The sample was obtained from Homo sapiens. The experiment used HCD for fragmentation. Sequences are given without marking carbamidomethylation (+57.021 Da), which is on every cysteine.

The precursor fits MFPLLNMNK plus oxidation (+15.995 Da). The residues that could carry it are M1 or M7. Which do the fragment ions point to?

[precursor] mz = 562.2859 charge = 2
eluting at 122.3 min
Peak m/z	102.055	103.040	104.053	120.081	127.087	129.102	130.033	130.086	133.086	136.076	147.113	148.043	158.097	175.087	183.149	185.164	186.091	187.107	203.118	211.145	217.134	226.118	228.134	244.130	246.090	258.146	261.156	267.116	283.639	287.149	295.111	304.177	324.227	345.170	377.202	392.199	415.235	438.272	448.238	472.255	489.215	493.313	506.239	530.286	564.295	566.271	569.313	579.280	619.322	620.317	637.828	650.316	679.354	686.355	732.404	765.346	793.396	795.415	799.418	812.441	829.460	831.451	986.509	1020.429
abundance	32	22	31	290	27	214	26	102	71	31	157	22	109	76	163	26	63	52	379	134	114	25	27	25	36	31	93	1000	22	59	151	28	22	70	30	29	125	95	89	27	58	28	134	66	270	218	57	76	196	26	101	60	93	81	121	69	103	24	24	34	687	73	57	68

The modification is placed on M1, which gives M[+15.9949]FPLLNMNK. The signal assigned to b2 at 295.111, y5 at 619.322 and y7 at 829.460 is compatible with M1 and not with M7.

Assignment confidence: 99%
Peaks accounted for:
147.113 y1
261.156 y2
392.199 y3
506.239 y4
619.322 y5
732.404 y6
829.460 y7
415.235 y7^2
295.111 b2
129.102 y1-H2O
130.086 y1-NH3
244.130 y2-NH3
489.215 y4-NH3
812.441 y7-NH3
799.418 b7-CH4SO
267.116 a2
530.286 prec-CH4SO^2
183.149 internal-PL-CO
211.145 internal-PL
228.134 internal-LN
246.090 internal-NM
324.227 internal-PLL
438.272 internal-PLLN
472.255 internal-LLNM
569.313 internal-PLLNM
104.053 M immonium
120.081 F immonium